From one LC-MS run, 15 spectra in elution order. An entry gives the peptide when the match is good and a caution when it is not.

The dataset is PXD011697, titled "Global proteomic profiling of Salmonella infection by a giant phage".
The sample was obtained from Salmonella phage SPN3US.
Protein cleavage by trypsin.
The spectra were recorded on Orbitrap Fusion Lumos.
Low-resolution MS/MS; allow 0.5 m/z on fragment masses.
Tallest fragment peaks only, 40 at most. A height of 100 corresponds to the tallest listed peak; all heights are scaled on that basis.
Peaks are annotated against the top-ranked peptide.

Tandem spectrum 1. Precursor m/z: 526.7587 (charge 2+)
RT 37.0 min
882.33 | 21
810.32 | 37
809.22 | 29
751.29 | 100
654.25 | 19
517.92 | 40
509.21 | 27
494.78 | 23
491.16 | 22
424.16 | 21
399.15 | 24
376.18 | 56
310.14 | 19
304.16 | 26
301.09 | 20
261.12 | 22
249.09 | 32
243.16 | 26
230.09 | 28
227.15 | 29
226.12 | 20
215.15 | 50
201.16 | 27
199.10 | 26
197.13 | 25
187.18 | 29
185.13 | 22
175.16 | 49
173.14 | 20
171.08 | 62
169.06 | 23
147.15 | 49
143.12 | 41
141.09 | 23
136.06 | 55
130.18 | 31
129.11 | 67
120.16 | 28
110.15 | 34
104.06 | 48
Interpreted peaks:
147.15,y1 +K
261.12,y2 +N
424.16,y3 +Y
654.25,y5 +SE(+14.02)
751.29,y6 +P
376.18,y6++
882.33,y7 +M
171.08,b2 +VA
399.15,b4 +MP
129.11,y1-H2O
243.16,y2-H2O
143.12,a2
517.92,parent-H2O++
104.06,immonium M
136.06,immonium Y
Proposed sequence: VAMPSE(+14.02)YNK
Assignment confidence: 85%
Formula: C46H73N11O15S
Error: +1.9 ppm
Backbone bonds with an ion: 6 of 8
Precursor neutral mass: 1051.503 Da

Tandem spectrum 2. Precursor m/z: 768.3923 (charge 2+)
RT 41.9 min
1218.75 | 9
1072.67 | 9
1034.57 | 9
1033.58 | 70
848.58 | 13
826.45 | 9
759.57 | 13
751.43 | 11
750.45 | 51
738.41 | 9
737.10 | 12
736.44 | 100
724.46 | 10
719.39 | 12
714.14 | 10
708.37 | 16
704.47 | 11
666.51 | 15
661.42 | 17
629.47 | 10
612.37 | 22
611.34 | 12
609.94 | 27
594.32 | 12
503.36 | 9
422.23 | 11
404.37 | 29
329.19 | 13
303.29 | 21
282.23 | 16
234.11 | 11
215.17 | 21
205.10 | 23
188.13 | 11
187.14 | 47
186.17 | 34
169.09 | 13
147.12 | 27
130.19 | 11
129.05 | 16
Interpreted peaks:
147.12,y1 +K
303.29,y3 +GV
404.37,y4 +T
719.39,y7 +SEV
848.58,y8 +E
1033.58,y10 +GQ
1218.75,y11 +K(+57.02)
609.94,y11++
666.51,y12++ +L
205.10,b2 +GM(+15.99)
129.05,y1-H2O
187.14,b2-H2O
503.36,b4 or y5
759.57,parent-H2O++
1034.57,y10 13C
Proposed sequence: GM(+15.99)LK(+57.02)GQESEVTGVK
Assignment confidence: 75%
Precursor neutral mass: 1534.770 Da

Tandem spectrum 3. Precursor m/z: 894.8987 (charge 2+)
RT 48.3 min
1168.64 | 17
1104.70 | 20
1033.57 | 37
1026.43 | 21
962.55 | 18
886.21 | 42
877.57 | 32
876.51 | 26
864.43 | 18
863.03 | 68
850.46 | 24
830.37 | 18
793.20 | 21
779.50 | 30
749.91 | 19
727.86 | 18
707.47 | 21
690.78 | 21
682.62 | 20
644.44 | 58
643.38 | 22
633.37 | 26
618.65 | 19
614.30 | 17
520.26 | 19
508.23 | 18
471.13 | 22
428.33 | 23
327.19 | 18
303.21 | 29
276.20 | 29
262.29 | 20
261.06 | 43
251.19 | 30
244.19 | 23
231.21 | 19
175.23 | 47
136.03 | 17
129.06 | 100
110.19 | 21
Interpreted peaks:
175.23,y1 +R
303.21,y2 +Q
707.47,y5 +M(+15.99)QE
1026.43,y7 +TW(+31.99)
1168.64,y9 +AA
276.20,b2 +KF
864.43,b8
886.21,parent-H2O++
Proposed sequence: KFSEEAATW(+31.99)M(+15.99)QEQR
Assignment confidence: 90%
Formula: C75H113N21O28S
Error: +2.4 ppm
Backbone bonds with an ion: 7 of 13
Precursor neutral mass: 1787.783 Da

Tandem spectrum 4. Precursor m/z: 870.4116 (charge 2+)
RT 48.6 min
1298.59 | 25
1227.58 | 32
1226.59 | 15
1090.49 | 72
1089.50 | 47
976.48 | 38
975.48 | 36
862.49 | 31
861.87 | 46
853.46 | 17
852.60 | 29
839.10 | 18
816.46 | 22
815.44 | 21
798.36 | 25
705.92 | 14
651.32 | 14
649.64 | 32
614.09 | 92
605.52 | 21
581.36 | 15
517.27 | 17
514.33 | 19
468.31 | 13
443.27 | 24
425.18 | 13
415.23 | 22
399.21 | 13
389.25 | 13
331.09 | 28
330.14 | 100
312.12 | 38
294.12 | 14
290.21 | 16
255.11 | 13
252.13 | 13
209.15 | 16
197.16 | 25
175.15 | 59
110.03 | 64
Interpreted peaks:
175.15,y1 +R
290.21,y2 +D
389.25,y3 +V
517.27,y4 +Q
815.44,y7 +GLQ
975.48,y8 +C(+57.02)
1089.50,y9 +N
1226.59,y10 +H
614.09,y10++
649.64,y11++ +A
705.92,y12++ +I
330.14,b3 +(+42.01)-ATD
443.27,b4 +I
514.33,b5 +A
651.32,b6 +H
798.36,y7-NH3
399.21,y7-H2O++
197.16,b2-H2O
312.12,b3-H2O
425.18,b4-H2O
415.23,a4
861.87,parent-H2O++
110.03,immonium H
Proposed sequence: (+42.01)-ATDIAHNC(+57.02)GLQQVDR
Assignment confidence: 85%
Formula: C70H114N24O26S
Error: +1.7 ppm
Backbone bonds with an ion: 10 of 14
Precursor neutral mass: 1738.809 Da

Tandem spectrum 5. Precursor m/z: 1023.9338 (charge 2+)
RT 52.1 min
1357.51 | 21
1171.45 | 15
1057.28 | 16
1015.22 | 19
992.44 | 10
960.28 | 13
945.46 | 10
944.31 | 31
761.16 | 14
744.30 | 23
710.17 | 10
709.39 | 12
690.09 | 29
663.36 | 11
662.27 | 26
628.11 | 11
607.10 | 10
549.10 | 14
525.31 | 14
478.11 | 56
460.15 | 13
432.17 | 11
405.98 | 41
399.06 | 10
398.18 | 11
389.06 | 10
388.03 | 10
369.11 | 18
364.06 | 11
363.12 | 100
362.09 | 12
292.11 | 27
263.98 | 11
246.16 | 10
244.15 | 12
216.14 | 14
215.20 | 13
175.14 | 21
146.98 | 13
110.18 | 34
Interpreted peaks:
175.14,y1 +R
363.12,y3 +GM
478.11,y4 +N(+0.98)
607.10,y5 +E
744.30,y6 +H
944.31,y8 +SL
1057.28,y9 +L
1171.45,y10 +N
1357.51,y12 +AD
292.11,b2 +C(+57.02)M
405.98,b3 +N
690.09,b5 +FH
761.16,b6 +A
460.15,y4-H2O
388.03,b3-H2O
263.98,a2
110.18,immonium H
364.06,y3 13C
945.46,y8 13C
Proposed sequence: C(+57.02)MNFHADNLSLHEN(+0.98)GMR
Assignment confidence: 98%
Formula: C83H127N27O28S3
Error: +1.2 ppm
Backbone bonds with an ion: 12 of 16
Precursor neutral mass: 2045.853 Da

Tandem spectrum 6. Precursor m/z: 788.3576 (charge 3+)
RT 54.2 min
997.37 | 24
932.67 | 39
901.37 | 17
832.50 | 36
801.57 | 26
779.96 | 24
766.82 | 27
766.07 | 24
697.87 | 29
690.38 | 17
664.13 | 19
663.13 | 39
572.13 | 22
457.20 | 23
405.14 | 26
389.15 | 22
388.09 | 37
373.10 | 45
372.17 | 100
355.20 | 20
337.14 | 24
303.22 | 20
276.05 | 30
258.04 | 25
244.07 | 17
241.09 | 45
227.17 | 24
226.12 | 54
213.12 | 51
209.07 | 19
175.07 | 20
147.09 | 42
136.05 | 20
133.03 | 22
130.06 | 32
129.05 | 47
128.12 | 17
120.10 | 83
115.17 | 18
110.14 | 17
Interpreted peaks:
147.09,y1 +K
372.17,y3 +PQ
457.20,y8++
766.07,y14++
801.57,y15++ +A
241.09,b2 +C(+39.99)P
388.09,b3 +F
663.13,b5 +C(+57.02)D
690.38,b12++
129.05,y1-H2O
258.04,y2-NH3
355.20,y3-NH3
213.12,a2
110.14,immonium H
120.10,immonium F
664.13,b5 13C
Proposed sequence: C(+39.99)PFC(+57.02)DVAHGRPVAPDAEEPQK
Assignment confidence: 40%
Precursor neutral mass: 2362.051 Da

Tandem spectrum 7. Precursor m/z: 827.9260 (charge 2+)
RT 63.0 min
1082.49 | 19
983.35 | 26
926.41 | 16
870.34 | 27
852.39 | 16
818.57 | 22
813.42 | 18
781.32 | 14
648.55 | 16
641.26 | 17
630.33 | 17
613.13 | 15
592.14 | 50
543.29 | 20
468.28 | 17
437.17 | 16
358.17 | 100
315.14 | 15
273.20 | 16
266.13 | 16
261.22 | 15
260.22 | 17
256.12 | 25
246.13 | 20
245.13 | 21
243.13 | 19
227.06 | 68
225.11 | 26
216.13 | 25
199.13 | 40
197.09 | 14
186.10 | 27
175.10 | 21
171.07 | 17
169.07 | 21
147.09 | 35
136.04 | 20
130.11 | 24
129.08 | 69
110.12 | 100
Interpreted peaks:
358.17,y3 +PEL
543.29,y4 +K(+57.02)
630.33,y5 +S
225.11,b2 +HS
641.26,b5 +ETW
813.42,b7 +TA
926.41,b8 +L
243.13,y2-H2O
437.17,b4-H2O
197.09,a2
Proposed sequence: HSETWTALVSK(+57.02)PEL
Assignment confidence: 85%
Formula: C74H115N19O24
Error: +0.7 ppm
Backbone bonds with an ion: 7 of 13
Precursor neutral mass: 1653.837 Da

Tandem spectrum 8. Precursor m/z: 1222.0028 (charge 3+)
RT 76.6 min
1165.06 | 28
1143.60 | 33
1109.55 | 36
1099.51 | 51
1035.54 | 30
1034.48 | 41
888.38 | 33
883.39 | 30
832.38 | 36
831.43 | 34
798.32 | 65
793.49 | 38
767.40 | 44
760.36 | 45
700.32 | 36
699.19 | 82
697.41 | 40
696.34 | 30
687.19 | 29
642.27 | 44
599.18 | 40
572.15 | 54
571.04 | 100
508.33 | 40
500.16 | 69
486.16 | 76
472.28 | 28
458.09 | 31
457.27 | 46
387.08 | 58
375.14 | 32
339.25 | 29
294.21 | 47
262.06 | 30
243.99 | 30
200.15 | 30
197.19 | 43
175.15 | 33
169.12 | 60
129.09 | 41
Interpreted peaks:
294.21,y2 +FK
197.19,b2 +PV
696.34,b7
767.40,b8 +A
883.39,b18++
129.09,y1-H2O
169.12,a2
Proposed sequence: PVNITNGAKGITGVDTLNLFGLKFSGVYHWLGFK
Assignment confidence: 35%
Precursor neutral mass: 3662.987 Da

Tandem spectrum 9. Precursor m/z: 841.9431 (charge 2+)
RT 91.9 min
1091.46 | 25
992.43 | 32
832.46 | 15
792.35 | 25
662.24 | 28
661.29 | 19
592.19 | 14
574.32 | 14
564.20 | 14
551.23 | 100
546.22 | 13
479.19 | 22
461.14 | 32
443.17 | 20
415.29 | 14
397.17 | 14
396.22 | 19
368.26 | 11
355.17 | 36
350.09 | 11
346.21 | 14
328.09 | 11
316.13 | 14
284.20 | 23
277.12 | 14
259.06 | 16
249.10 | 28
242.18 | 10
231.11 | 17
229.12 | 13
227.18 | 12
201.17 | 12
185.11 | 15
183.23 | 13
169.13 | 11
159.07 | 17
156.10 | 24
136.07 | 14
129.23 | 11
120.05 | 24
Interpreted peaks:
156.10,y1 +H
227.18,y2 +A
284.20,y3 +G
355.17,y4 +A
551.23,y6 +PV
792.35,y8 +LQ
992.43,y10 +SL
1091.46,y11 +V
546.22,y11++
277.12,b2 +EF
479.19,b4 +SD
592.19,b5 +I
661.29,y7-H2O
662.24,y7-NH3
259.06,b2-H2O
461.14,b4-H2O
574.32,b5-H2O
249.10,a2
564.20,a5
120.05,immonium F
Proposed sequence: EFSDIVSLLQPVAGAH
Assignment confidence: 99%
Formula: C76H119N19O24
Error: +2.4 ppm
Backbone bonds with an ion: 10 of 15
Precursor neutral mass: 1681.872 Da

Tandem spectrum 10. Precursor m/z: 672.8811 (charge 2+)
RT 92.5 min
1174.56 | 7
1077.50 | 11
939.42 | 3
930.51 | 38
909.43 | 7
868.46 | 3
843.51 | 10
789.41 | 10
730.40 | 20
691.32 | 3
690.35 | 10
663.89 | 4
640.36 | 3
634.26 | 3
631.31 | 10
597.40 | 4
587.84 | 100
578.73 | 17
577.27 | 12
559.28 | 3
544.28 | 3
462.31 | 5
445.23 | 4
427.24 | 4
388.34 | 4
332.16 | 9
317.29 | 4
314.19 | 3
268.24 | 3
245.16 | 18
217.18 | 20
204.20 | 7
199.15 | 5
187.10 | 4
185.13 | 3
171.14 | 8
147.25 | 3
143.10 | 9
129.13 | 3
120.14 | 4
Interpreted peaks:
147.25,y1 +K
204.20,y2 +G
317.29,y3 +L
388.34,y4 +A
631.31,y6 +NQ(+0.98)
730.40,y7 +V
843.51,y8 +I
930.51,y9 +S
1077.50,y10 +F
1174.56,y11 +P
587.84,y11++
171.14,b2 +GL
268.24,b3 +P
129.13,y1-H2O
187.10,y2-NH3
578.73,y11-H2O++
597.40,b6-H2O
939.42,b9-H2O
143.10,a2
663.89,parent-H2O++
120.14,immonium F
Proposed sequence: GLPFSIVNQ(+0.98)ALGK
Assignment confidence: 50%
Alternatives: GLPFSIVN(+0.98)QALGK, 50%
The peaks do not settle the modification site.
Precursor neutral mass: 1343.748 Da

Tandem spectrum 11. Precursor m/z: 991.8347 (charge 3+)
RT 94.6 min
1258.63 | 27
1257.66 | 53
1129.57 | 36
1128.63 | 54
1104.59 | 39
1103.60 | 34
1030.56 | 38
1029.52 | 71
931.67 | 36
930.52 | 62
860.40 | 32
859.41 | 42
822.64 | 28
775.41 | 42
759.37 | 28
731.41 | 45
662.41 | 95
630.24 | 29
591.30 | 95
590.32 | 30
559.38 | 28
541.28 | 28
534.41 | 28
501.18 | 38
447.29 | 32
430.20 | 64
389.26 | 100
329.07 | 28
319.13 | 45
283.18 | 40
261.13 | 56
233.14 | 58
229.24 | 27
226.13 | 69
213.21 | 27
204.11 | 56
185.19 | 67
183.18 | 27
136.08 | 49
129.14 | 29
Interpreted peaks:
204.11,y2 +GK
319.13,y3 +N(+0.98)
534.41,y5 +SQ
591.30,y6 +G
662.41,y7 +A
775.41,y8 +I
1103.60,y11 +LSQ
185.19,b2 +LA
731.41,b6
859.41,b7 +Q
930.52,b8 +A
1029.52,b9 +V
1128.63,b10 +V
1257.66,b11 +E
129.14,y1-H2O
430.20,b7++ or y4-NH3
447.29,y4 or b4
931.67,b8 13C
1030.56,b9 13C
1129.57,b10 13C
1258.63,b11 13C
Proposed sequence: LADFFHQAVVEPQGM(+15.99)AILSQIAGSQN(+0.98)GK
Assignment confidence: 98%
Formula: C131H205N35O42S
Error: +4.1 ppm
Backbone bonds with an ion: 14 of 27
Precursor neutral mass: 2972.482 Da

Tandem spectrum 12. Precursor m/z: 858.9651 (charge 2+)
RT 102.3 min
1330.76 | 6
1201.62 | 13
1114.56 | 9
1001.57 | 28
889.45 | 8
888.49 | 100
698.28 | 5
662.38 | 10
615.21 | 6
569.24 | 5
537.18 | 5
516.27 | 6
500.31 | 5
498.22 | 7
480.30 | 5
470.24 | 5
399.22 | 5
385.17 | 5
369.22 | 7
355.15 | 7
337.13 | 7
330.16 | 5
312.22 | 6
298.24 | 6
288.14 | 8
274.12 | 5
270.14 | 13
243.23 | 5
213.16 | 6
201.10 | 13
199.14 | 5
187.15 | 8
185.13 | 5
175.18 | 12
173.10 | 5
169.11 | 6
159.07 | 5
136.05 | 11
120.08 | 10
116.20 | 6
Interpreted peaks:
175.18,y1 +R
274.12,y2 +V
662.38,y6
888.49,y8 +PE
1001.57,y9 +I
1114.56,y10 +L
1201.62,y11 +S
1330.76,y12 +E
201.10,b2 +GE(+14.02)
288.14,b3 +S
516.27,b5 +VE
355.15,y3-H2O
270.14,b3-H2O
369.22,b4-H2O
498.22,b5-H2O
698.28,b7-H2O
173.10,a2
120.08,immonium F
889.45,y8 13C
Proposed sequence: GE(+14.02)SVESLIPEAFAVVR
Assignment confidence: 85%
Formula: C77H125N19O25
Error: +3.6 ppm
Backbone bonds with an ion: 10 of 15
Precursor neutral mass: 1715.916 Da

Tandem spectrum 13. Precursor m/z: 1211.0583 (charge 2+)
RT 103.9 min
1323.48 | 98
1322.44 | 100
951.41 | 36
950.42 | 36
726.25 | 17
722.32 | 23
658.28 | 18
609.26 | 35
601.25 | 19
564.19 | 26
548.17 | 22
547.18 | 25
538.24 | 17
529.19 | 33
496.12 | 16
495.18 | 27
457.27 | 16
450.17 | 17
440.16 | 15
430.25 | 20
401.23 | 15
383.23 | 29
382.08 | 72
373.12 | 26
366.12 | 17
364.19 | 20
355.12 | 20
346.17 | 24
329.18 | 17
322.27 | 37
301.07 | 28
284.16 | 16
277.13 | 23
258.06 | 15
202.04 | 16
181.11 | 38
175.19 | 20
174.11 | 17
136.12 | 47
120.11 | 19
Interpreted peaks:
175.19,y1 +R
322.27,y2 +F
538.24,y4 +SE
609.26,y5 +A
722.32,y6 +I
950.42,y8 +VE
1322.44,y11 +PC(+57.02)D
382.08,b2 +YW(+31.99)
529.19,b3 +F
658.28,b4 +E
364.19,b2-H2O
120.11,immonium F
1323.48,y11 13C
Proposed sequence: YW(+31.99)FESLAGIPC(+57.02)DVEIASEFR
Assignment confidence: 90%
Formula: C110H157N25O35S
Error: +1.1 ppm
Backbone bonds with an ion: 10 of 19
Precursor neutral mass: 2420.102 Da

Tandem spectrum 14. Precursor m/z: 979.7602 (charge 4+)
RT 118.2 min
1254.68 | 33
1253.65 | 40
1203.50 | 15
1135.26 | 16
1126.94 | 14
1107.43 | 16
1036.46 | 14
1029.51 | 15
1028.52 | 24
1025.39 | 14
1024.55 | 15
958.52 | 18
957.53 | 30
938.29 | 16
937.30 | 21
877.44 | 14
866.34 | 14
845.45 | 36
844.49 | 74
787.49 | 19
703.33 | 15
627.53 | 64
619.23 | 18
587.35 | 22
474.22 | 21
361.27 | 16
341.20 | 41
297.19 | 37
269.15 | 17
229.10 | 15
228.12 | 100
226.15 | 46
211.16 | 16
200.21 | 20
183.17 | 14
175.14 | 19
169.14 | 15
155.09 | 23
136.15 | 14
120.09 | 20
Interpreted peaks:
175.14,y1 +R
361.27,y3 +SV
474.22,y4 +L
587.35,y5 +L
787.49,y7 +SL
844.49,y8 +G
957.53,y9 +L
1028.52,y10 +A
1253.65,y13 +PGA
627.53,y13++
1135.26,y22++
228.12,b2 +LN
341.20,b3 +L
1024.55,b9
1107.43,b20++
211.16,b2-NH3
120.09,immonium F
136.15,immonium Y
845.45,y8 13C
958.52,y9 13C
1029.51,y10 13C
1254.68,y13 13C
Proposed sequence: LNLFQLSAHPGIVQEGYDETDEIAPGAALGSLLLSVR + a sodium ion in place of a proton (+21.982 Da) (site open)
Assignment confidence: 40%
Precursor neutral mass: 3915.012 Da

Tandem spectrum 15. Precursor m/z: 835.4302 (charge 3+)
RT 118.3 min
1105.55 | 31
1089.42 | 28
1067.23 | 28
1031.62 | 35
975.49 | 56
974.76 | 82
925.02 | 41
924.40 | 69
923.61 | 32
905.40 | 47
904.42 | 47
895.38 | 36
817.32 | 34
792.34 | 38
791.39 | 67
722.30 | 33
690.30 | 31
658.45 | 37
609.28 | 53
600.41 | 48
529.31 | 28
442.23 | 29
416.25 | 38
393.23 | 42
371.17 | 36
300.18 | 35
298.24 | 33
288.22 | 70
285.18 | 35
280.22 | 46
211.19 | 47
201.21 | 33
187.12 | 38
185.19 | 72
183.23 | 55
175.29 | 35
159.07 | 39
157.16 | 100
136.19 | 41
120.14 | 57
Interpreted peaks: none made
Proposed sequence: no confident match
Precursor neutral mass: 2503.269 Da